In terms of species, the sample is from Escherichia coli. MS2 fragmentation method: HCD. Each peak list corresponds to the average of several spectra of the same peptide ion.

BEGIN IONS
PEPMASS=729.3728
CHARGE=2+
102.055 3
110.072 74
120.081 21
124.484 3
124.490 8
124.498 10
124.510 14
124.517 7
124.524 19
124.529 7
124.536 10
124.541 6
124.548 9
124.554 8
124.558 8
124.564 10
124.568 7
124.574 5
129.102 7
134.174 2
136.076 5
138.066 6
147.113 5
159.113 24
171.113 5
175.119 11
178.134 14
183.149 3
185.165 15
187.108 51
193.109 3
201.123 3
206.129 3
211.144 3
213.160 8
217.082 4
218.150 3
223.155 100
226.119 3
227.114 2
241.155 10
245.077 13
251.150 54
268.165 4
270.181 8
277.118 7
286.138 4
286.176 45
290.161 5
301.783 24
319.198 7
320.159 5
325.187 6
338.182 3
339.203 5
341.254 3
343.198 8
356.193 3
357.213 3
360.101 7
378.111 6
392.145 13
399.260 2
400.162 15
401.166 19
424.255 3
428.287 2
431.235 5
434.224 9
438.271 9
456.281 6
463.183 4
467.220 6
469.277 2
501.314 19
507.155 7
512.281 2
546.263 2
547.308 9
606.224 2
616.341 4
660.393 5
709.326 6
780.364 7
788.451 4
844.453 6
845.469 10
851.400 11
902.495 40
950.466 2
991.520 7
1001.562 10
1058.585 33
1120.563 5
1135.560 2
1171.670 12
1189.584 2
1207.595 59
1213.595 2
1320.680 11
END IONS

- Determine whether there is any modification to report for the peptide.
  No, none to report.

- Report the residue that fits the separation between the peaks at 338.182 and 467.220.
  For a gap of 129.038, the match is glutamate (E), with residue mass 129.043.

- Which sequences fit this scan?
  HISEFDLDAALAR - high

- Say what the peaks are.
  223.155 -> a2, 110.072 -> Imm-H, 1207.595 -> y11, 251.150 -> b2, 120.081 -> Imm-F, 501.314 -> y5, 392.145 -> internal EFD, 175.119 -> y1, 1320.680 -> y12, 991.520 -> y9, 467.220 -> b4, 844.453 -> y8, 1120.563 -> y10, 616.341 -> y6, 338.182 -> b3, 102.055 -> Imm-E, 1189.584 -> y11-H2O

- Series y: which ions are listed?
  y1, y5, y6, y8, y9, y10, y11 and y12.

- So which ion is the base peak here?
  At m/z 223.155 the ion is a2, which denotes the first 2 residues (HI), charge 1+, minus CO.

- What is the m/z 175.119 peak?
  The peak at m/z 175.119 belongs to y1, i.e. the last residue (R), charge 1+.

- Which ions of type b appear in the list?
  b2, b3 and b4.